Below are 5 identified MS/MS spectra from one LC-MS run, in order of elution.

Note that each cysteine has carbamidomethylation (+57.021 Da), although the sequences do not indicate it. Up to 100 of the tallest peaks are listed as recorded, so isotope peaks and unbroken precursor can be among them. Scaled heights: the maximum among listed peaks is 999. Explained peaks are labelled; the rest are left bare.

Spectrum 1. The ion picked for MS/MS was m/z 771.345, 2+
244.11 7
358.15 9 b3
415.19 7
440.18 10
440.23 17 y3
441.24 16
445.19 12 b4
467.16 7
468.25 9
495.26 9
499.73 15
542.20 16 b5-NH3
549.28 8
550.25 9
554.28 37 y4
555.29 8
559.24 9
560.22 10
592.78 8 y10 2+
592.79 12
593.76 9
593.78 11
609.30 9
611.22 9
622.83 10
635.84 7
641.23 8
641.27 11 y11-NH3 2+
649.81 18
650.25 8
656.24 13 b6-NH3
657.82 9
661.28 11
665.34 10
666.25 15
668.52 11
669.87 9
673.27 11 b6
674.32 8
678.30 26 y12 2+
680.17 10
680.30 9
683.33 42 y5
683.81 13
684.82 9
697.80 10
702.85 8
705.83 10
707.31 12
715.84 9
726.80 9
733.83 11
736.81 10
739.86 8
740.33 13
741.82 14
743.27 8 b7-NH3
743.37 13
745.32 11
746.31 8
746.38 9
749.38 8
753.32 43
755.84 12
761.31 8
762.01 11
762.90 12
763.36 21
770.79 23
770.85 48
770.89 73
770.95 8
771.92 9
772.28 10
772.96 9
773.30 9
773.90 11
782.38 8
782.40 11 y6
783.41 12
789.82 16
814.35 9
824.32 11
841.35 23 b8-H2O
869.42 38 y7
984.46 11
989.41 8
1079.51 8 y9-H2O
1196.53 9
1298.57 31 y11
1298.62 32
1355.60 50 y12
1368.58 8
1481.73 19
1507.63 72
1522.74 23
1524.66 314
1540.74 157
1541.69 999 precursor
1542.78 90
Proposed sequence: WGNSNNSVENHQR
Match confidence: fairly confident
Other contenders: nothing close
Molecular formula: C62H92N24O23
Calculated monoisotopic mass: 1540.6767 Da

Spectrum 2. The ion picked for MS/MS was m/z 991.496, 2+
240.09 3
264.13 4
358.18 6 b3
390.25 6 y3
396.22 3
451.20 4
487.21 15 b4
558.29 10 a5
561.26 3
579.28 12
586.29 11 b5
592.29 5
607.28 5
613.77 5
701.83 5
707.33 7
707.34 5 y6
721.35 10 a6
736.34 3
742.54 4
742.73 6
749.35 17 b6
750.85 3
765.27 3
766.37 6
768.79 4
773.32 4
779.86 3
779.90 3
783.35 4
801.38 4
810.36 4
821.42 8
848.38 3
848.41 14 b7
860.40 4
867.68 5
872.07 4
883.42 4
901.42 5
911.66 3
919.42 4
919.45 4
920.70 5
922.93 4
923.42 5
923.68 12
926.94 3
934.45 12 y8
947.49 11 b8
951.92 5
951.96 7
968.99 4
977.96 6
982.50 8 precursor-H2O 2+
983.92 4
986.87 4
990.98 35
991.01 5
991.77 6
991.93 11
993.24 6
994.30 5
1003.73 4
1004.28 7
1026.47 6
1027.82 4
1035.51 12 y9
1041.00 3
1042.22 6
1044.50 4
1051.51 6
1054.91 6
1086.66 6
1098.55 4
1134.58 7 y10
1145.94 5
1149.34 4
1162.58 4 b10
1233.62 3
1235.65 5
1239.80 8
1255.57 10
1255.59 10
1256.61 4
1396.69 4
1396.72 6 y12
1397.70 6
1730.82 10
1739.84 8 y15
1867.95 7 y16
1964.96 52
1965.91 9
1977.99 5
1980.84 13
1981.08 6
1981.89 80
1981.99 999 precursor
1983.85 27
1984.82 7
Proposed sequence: NKDEVYVVTNLDSDKSR
Match confidence: fairly confident
Other contenders: nothing close
Molecular formula: C83H136N24O32
Calculated monoisotopic mass: 1980.9752 Da

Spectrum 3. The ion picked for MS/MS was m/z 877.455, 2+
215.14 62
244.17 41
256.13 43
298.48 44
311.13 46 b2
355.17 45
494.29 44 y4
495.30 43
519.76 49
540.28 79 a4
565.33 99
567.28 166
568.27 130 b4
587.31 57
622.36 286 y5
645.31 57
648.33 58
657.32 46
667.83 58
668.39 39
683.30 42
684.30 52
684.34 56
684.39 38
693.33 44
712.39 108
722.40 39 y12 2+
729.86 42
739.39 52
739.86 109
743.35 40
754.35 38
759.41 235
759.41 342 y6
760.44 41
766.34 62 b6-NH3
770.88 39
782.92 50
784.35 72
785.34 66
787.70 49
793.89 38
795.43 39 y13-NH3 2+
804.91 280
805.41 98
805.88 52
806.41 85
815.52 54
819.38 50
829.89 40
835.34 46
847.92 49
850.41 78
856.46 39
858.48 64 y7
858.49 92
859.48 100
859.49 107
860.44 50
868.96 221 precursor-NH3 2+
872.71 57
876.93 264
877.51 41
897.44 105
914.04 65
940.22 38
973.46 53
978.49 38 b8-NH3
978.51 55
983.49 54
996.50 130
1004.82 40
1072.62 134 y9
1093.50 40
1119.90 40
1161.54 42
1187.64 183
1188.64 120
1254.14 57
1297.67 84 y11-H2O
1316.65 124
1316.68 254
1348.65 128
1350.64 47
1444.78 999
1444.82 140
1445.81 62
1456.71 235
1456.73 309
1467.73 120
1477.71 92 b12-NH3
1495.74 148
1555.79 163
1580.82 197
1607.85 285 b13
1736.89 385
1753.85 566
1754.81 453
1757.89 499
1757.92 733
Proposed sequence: FYKENTLVHQSFIK
Match confidence: fairly confident
Other contenders: nothing close
Molecular formula: C83H124N20O22
Calculated monoisotopic mass: 1752.9199 Da
Taxon: Chryseobacterium nematophagum

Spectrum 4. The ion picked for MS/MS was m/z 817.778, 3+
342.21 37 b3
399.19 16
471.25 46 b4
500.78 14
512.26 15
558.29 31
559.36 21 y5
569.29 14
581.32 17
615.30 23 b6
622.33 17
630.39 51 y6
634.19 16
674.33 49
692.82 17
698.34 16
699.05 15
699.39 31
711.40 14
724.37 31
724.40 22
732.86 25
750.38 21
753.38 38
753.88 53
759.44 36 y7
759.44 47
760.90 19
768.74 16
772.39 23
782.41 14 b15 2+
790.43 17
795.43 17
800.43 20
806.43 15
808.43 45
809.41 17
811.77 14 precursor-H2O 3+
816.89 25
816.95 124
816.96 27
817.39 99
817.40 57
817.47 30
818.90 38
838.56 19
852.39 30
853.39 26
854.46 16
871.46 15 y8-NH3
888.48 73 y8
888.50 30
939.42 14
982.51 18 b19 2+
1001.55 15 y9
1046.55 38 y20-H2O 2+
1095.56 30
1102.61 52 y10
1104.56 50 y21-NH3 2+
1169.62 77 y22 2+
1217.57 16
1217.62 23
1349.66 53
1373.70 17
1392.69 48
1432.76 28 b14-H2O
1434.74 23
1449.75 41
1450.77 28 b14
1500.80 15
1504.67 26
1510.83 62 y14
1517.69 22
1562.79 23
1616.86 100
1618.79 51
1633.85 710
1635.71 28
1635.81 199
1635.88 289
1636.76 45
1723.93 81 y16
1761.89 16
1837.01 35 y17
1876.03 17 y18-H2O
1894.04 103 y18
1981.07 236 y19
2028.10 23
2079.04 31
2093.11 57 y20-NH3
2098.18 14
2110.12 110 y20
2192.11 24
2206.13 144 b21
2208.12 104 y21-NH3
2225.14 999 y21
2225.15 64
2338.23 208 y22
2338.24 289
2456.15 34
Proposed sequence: IIDESGLNVHSAITLEEAANKVK
Match confidence: confident
Other contenders: nothing close
Molecular formula: C106H179N29O37
Calculated monoisotopic mass: 2450.3017 Da
Taxon: Chryseobacterium nematophagum

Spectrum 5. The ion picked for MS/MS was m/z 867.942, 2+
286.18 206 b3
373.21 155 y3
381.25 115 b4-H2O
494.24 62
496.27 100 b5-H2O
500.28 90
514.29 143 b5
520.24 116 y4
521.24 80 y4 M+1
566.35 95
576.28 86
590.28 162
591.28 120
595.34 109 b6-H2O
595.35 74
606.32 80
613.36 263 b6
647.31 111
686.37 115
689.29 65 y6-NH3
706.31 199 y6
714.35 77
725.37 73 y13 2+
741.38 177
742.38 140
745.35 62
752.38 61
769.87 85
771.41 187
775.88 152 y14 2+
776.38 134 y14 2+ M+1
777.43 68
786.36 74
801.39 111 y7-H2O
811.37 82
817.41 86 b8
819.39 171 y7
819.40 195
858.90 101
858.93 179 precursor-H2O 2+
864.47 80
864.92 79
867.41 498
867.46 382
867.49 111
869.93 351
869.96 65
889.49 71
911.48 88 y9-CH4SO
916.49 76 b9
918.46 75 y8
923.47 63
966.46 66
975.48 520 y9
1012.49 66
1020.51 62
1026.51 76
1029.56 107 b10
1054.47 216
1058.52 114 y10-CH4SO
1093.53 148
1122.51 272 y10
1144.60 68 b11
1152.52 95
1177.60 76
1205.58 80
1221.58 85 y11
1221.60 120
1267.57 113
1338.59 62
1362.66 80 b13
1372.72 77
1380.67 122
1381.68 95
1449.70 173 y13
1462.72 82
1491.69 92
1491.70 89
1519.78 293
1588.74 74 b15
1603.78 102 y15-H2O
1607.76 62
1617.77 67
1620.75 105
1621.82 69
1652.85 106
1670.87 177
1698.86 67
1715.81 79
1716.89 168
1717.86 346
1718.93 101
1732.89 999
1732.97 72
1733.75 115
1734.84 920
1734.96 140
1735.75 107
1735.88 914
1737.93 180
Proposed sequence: IATLDVM[Oxidation]GVLDAM[Oxidation]PEK
Match confidence: confident
Other contenders: nothing close
Molecular formula: C74H127N17O26S2
Calculated monoisotopic mass: 1733.8580 Da
Taxon: Chryseobacterium nematophagum

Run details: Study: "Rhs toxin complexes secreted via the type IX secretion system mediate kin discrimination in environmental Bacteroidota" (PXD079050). This sample is of Chryseobacterium nematophagum origin. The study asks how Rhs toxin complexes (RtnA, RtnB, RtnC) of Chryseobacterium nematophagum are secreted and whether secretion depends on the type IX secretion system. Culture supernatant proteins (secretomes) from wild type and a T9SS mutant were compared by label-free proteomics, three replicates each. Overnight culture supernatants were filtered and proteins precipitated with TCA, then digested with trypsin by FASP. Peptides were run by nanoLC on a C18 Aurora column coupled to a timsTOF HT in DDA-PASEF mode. Recorded for this sample: material: culture supernatant (secreted proteins); time: overnight culture; extract: TCA precipitation. Protease used: trypsin. These spectra were measured on timsTOF HT.